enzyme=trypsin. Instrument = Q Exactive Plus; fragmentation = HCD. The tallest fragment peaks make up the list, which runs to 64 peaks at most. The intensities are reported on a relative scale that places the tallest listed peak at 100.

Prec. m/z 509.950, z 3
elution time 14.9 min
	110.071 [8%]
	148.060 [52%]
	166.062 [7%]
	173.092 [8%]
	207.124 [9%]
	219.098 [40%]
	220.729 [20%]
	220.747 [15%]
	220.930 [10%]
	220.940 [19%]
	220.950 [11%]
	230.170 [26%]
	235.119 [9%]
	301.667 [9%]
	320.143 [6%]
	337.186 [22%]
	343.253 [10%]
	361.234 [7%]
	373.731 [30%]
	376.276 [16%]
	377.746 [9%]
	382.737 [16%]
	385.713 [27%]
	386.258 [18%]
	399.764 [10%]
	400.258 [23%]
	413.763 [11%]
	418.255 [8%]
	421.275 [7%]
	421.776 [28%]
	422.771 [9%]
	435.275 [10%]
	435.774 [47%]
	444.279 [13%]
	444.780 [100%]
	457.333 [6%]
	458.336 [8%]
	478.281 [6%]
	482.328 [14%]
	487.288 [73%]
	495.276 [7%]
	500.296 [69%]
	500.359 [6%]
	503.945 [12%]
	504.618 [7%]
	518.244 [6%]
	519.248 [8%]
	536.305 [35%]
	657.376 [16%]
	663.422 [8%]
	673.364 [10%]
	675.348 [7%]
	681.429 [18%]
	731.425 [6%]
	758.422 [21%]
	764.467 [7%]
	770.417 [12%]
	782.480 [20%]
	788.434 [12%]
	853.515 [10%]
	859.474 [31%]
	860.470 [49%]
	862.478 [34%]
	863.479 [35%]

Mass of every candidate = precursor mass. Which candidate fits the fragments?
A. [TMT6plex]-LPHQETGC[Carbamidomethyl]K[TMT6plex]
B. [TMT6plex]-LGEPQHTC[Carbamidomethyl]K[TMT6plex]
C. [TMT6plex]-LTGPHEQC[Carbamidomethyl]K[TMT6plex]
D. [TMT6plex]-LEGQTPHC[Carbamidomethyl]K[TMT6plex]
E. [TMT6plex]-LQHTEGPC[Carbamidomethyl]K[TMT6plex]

Answer: D
A count of matched b and y ions gives 3 for A, 3 for B, 3 for C, 9 for D and 3 for E.

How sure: 0.99
Annotation: 376.276 = y1 +K[TMT6plex], 536.305 = y2 +C[Carbamidomethyl], 673.364 = y3 +H, 337.186 = y3^2+, 770.417 = y4 +P, 385.713 = y4^2+, 343.253 = b1 +[TMT6plex]-L, 657.376 = b4 +EGQ, 758.422 = b5 +T, 503.945 = prec-H2O^3+, 110.071 = immonium H, 230.170 = whole tag